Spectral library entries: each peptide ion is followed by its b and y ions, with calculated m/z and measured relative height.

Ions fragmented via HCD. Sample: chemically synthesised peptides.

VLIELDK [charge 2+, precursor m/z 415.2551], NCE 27
-----
147.113 | 5 <y1>
213.160 | 28 <b2>
262.140 | 12 <y2>
309.179 | 3 <y5^2>
365.721 | 2 <y6^2>
375.224 | 19 <y3>
504.266 | 22 <y4>
617.350 | 100 <y5>
730.435 | 34 <y6>
-----

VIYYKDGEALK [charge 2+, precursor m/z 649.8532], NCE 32
-----
147.113 | 38 <y1>
213.160 | 75 <b2>
260.197 | 12 <y2>
331.234 | 10 <y3>
376.223 | 24 <b3>
380.714 | 9 <y7^2>
460.277 | 2 <y4>
462.245 | 14 <y8^2>
517.298 | 28 <y5>
520.258 | 2 <b9^2>
539.286 | 2 <b4>
543.777 | 97 <y9^2>
600.319 | 31 <y10^2>
632.325 | 41 <y6>
760.420 | 59 <y7>
782.408 | 3 <b6>
923.483 | 58 <y8>
968.472 | 4 <b8>
1039.510 | 5 <b9>
1086.547 | 100 <y9>
1199.631 | 4 <y10>
-----

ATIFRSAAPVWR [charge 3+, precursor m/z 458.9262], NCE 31
-----
173.092 | 18 <b2>
175.119 | 14 <y1>
279.163 | 18 <y4^2>
361.198 | 13 <y2>
460.267 | 15 <y3>
471.767 | 8 <y8^2>
545.301 | 57 <y9^2>
557.319 | 47 <y4>
601.843 | 100 <y10^2>
628.357 | 6 <y5>
652.367 | 37 <y11^2>
747.415 | 13 <b7>
786.426 | 8 <y7>
818.452 | 11 <b8>
-----

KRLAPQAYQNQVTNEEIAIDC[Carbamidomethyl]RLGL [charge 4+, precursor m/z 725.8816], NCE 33
-----
132.102 | 12 <y1>
189.123 | 14 <y2>
283.692 | 1 <b5^2>
285.203 | 2 <b2>
302.207 | 2 <y3>
347.722 | 6 <b6^2>
367.187 | 2 <y6^2>
383.240 | 9 <b7^2>
390.884 | 2 <b10^3>
398.287 | 1 <b3>
423.729 | 8 <y7^2>
433.570 | 3 <b11^3>
458.309 | 7 <y4>
459.247 | 3 <y8^2>
464.772 | 8 <b8^2>
466.593 | 2 <b12^3>
469.325 | 11 <b4>
500.276 | 3 <b13^3>
515.789 | 2 <y9^2>
528.801 | 11 <b9^2>
581.304 | 16 <b15^3>
585.823 | 10 <b10^2>
618.339 | 79 <y5>
624.318 | 1 <b16^3>
649.852 | 32 <b11^2>
694.436 | 5 <b6>
699.386 | 32 <b12^2>
733.366 | 100 <y6>
749.910 | 16 <b13^2>
765.473 | 6 <b7>
806.931 | 18 <b14^2>
846.450 | 56 <y7>
871.453 | 32 <b15^2>
917.487 | 66 <y8>
922.962 | 3 <y16^2>
935.974 | 60 <b16^2>
992.516 | 9 <b17^2>
1028.035 | 6 <b18^2>
1030.571 | 15 <y9>
1056.595 | 4 <b9>
1159.614 | 3 <y10>
1170.638 | 3 <b10>
1298.696 | 1 <b11>
1397.765 | 1 <b12>
-----

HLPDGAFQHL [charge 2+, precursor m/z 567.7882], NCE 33
-----
132.102 | 4 <y1>
251.150 | 100 <b2>
269.161 | 28 <y2>
397.219 | 5 <y3>
442.717 | 4 <y8^2>
502.241 | 2 <b9^2>
544.288 | 6 <y4>
591.289 | 4 <b6>
615.325 | 2 <y5>
672.346 | 15 <y6>
738.357 | 3 <b7>
787.373 | 6 <y7>
866.416 | 14 <b8>
884.426 | 66 <y8>
997.510 | 4 <y9>
-----